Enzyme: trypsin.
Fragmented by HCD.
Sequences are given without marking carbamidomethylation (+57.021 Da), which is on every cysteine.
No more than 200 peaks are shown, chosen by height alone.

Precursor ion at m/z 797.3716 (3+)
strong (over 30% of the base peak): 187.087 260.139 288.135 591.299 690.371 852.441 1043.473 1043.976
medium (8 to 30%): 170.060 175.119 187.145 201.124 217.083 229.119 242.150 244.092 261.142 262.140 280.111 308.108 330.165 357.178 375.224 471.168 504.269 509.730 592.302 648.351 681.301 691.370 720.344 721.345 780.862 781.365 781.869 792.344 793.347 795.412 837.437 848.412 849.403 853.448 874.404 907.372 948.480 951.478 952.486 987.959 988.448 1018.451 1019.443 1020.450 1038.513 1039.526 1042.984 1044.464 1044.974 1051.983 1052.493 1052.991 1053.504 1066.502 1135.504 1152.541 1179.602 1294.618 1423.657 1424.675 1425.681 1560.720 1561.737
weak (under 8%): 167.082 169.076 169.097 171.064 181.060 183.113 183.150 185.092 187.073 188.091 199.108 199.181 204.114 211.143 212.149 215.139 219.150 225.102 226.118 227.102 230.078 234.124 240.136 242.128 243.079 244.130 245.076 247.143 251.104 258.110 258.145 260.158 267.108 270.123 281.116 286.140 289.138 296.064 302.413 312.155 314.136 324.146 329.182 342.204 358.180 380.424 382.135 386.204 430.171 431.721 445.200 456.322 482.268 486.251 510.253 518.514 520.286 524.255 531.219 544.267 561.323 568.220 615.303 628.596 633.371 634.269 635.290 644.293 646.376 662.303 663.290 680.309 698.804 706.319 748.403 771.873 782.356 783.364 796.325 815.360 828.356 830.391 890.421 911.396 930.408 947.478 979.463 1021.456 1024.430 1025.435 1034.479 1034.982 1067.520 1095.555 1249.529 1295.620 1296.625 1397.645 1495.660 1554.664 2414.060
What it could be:
1. TWQDLWHEDLDNFVSELDK (confidence 98%)
Modified residues: none | Calculated monoisotopic mass: 2389.0863 Da | Explained intensity: 47% | Bond coverage: 14 of 18 | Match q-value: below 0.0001 | Order taken from the database: T1-W2, L5-W6, D9-L10, D18-K19
Peak labels: 262.140 (y2) | 375.224 (y3) | 504.269 (y4) | 591.299 (y5) | 690.371 (y6) | 837.437 (y7) | 951.478 (y8) | 1066.502 (y9) | 1294.618 (y11) | 1423.657 (y12) | 1560.720 (y13) | 780.862 (y13^2+) | 987.959 (y16^2+) | 1051.983 (y17^2+) | 288.135 (b2) | 531.219 (b4) | 830.391 (b6) | 244.130 (y2-18) | 486.251 (y4-18) | 1042.984 (y17-18^2+) | 1043.473 (y17-17^2+) | 270.123 (b2-18) | 260.139 (a2) | 201.124 (int DL-28) | 217.083 (int SE) | 219.150 (int FV-28) | 229.119 (int DL) | 230.078 (int DN) | 244.092 (int QD) | 245.076 (int ED) | 247.143 (int FV) | 267.108 (int HE) | 312.155 (int SEL-18) | 324.146 (int WH) | 330.165 (int SEL) | 357.178 (int QDL) | 382.135 (int HED) | 430.171 (int WQD) | 568.220 (int WHED) | 261.142 (a2 isotope) | 289.138 (b2 isotope) | 358.180 (int QDL isotope) | 592.302 (y5 isotope) | 691.370 (y6 isotope) | 781.365 (y13^2+ isotope) | 781.869 (y13^2+ 2nd isotope) | 952.486 (y8 isotope) | 1043.976 (y17-17^2+ isotope) | 1052.493 (y17^2+ isotope) | 1052.991 (y17^2+ 2nd isotope) | 1295.620 (y11 isotope) | 1296.625 (y11 2nd isotope)